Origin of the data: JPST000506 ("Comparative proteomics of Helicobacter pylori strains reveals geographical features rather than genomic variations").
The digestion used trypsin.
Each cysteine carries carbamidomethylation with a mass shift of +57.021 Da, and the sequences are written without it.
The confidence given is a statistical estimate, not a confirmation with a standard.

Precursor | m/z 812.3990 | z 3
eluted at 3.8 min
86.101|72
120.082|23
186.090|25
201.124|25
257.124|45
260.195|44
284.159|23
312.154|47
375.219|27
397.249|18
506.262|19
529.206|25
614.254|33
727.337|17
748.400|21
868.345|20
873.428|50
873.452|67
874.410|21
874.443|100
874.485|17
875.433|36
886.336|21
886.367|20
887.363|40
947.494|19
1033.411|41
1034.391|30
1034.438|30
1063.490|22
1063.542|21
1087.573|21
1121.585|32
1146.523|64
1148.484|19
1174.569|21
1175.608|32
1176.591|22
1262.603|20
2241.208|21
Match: NAALSLTMSPSVSLDAQ[Deamidated]ELMDIK
Reliability: low
Close rivals: NAALSLTMSPSVSLDAQELMDIK via the M+1 peak, very low
Deamidation and a 13C precursor both add about 1 Da.
Neutral mass: 2434.175 Da
Marked peaks, taking the likeliest candidate: 186.090: b2 | 257.124: b3 | 260.195: y2 | 375.219: y3 | 506.262: y4 | 748.400: y6 | 874.410: y16-NH3^2 | 1063.490: y9 | 1176.591: y10